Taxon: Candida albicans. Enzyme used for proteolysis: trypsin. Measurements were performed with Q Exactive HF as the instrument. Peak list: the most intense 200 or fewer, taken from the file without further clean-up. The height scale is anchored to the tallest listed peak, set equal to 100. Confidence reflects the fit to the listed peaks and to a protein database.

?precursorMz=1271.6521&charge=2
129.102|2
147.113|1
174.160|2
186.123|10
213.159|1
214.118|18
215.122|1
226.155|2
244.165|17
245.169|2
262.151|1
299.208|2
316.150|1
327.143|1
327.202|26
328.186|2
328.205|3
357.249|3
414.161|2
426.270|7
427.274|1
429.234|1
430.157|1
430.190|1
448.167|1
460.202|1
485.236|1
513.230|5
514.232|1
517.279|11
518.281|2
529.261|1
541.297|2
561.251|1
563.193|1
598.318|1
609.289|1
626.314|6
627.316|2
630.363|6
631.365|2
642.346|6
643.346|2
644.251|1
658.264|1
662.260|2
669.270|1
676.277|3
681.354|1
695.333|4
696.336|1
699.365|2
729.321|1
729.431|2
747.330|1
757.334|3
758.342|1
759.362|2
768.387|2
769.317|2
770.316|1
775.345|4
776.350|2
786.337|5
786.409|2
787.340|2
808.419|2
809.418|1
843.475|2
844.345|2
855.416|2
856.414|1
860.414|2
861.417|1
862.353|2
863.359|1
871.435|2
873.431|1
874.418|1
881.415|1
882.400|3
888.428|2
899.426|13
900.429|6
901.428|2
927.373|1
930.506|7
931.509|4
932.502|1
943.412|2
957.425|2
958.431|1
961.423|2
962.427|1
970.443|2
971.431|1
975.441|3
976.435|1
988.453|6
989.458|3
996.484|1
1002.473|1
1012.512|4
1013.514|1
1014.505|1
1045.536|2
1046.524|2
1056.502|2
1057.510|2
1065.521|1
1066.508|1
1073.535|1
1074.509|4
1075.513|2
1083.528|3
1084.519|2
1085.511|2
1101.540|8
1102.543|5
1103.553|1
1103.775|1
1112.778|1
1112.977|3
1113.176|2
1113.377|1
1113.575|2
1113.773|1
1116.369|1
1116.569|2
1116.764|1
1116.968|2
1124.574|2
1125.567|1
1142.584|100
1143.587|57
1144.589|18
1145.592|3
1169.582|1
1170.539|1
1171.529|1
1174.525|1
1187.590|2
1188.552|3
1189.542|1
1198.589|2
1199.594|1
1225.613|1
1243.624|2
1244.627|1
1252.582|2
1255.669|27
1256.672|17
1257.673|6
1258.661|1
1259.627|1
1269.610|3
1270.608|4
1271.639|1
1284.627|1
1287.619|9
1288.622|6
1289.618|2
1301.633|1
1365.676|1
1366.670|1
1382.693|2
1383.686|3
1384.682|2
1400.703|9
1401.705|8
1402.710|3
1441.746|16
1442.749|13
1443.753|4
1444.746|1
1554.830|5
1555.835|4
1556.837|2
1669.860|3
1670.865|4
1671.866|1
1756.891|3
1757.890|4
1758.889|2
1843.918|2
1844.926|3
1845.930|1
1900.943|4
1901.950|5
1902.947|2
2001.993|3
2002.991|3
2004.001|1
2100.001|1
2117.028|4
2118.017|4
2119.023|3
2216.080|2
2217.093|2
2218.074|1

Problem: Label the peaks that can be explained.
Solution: 129.102 y1-H2O, 147.113 y1, 186.123 a2, 213.159 int(VI), 214.118 b2, 215.122 b2 M+1, 226.155 y2-H2O, 244.165 y2, 245.169 y2 M+1, 299.208 a3, 316.150 int(VDT), 327.202 b3, 328.186 int(IVD), 328.205 b3 M+1, 357.249 y3, 414.161 int(PDSN), 426.270 b4, 427.274 b4 M+1, 429.234 int(IVDT), 513.230 int(PDSNV), 514.232 int(PDSNV) M+1, 517.279 y4, 518.281 y4 M+1, 541.297 b5, 626.314 int(PDSNVI), 627.316 int(PDSNVI) M+1, 630.363 y5, 631.365 y5 M+1, 642.346 b6, 643.346 b6 M+1, 681.354 b7-H2O, 699.365 b7, 729.431 y6, 768.387 b8-H2O, 843.475 y7, 855.416 b9-H2O, 856.414 b9-H2O M+1, 873.431 b9, 930.506 y8, 931.509 y8 M+1, 970.443 b10-H2O, 971.431 b10-NH3, 988.453 b10, 989.458 b10 M+1, 1045.536 y9, 1083.528 b11-H2O, 1101.540 b11, 1102.543 b11 M+1, 1103.553 b11 M+2, 1124.574 y10-H2O, 1142.584 y10, 1143.587 y10 M+1, 1144.589 y10 M+2, 1145.592 y10 M+3, 1255.669 y11, 1256.672 y11 M+1, 1257.673 y11 M+2, 1259.627 a12, 1269.610 b12-H2O, 1270.608 b12-H2O M+1, 1271.639 p++, 1287.619 b12, 1288.622 b12 M+1, 1289.618 b12 M+2, 1382.693 b13-H2O, 1383.686 b13-NH3, 1384.682 b13-NH3 M+1, 1400.703 b13, 1401.705 b13 M+1, 1402.710 b13 M+2, 1441.746 y12, 1442.749 y12 M+1, 1443.753 y12 M+2, 1444.746 y12 M+3, 1554.830 y13, 1555.835 y13 M+1, 1556.837 y13 M+2, 1669.860 y14, 1670.865 y14 M+1, 1671.866 y14 M+2, 1756.891 y15, 1757.890 y15 M+1, 1758.889 y15 M+2, 1843.918 y16, 1844.926 y16 M+1, 1845.930 y16 M+2, 1900.943 y17, 1901.950 y17 M+1, 1902.947 y17 M+2, 2001.993 y18, 2002.991 y18 M+1, 2004.001 y18 M+2, 2100.001 y19-NH3, 2117.028 y19, 2118.017 y19 M+1, 2119.023 y19 M+2, 2216.080 y20, 2217.093 y20 M+1

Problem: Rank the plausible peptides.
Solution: NVIVDTGSSDLWIPDSNVIC(cam)IPK (prob. 0.99)

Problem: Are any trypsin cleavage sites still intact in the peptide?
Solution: It has none.

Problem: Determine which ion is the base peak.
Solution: The peak at m/z 1142.584 is the ion y10, which here means the last 10 residues (PDSNVICIPK), charge 1+.